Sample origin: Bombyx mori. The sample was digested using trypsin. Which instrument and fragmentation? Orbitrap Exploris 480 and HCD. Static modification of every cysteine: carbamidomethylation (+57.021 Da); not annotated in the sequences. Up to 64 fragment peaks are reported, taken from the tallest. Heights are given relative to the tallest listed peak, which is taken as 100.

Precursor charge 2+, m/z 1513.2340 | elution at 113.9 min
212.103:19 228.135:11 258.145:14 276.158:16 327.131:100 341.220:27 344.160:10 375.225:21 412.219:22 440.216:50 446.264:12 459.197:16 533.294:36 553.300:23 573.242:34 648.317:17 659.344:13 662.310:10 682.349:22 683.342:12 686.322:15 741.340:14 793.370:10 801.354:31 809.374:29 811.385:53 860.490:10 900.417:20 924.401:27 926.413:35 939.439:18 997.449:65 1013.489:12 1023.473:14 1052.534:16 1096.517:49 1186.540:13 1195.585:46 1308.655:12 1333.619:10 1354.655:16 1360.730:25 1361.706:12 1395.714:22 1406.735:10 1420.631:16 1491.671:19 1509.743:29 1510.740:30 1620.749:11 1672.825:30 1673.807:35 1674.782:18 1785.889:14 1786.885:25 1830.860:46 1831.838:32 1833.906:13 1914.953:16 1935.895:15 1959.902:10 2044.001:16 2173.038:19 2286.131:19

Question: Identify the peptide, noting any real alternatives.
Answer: {"SDVPNDILEEQLYNSIVVADYDSAVEK": "very high, 99%"}

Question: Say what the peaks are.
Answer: 258.145 [y2-H2O] | 276.158 [y2] | 327.131 [internal PND] | 375.225 [y3] | 440.216 [internal PNDI] | 446.264 [y4] | 533.294 [y5] | 553.300 [internal PNDIL] | 648.317 [y6] | 741.340 [b7] | 793.370 [y7-H2O] | 811.385 [y7] | 926.413 [y8] | 997.449 [y9] | 1013.489 [y18-NH3++] | 1096.517 [y10] | 1195.585 [y11] | 1308.655 [y12] | 1395.714 [y13] | 1509.743 [y14] | 1510.740 [y14 isotope] | 1672.825 [y15] | 1785.889 [y16] | 1786.885 [y16 isotope] | 1830.860 [b16]

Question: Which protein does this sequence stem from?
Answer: 30K protein 2 (101735447, E5EVW2), residues 20 to 46; the same sequence is also encoded elsewhere (other genes: 1).

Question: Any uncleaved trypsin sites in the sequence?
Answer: Zero.

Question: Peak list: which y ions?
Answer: y2, y3, y4, y5, y6, y7, y8, y9, y10, y11, y12, y13, y14, y15 and y16.

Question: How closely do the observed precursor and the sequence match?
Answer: theoretical_mz=1513.2299; error=+2.7 ppm.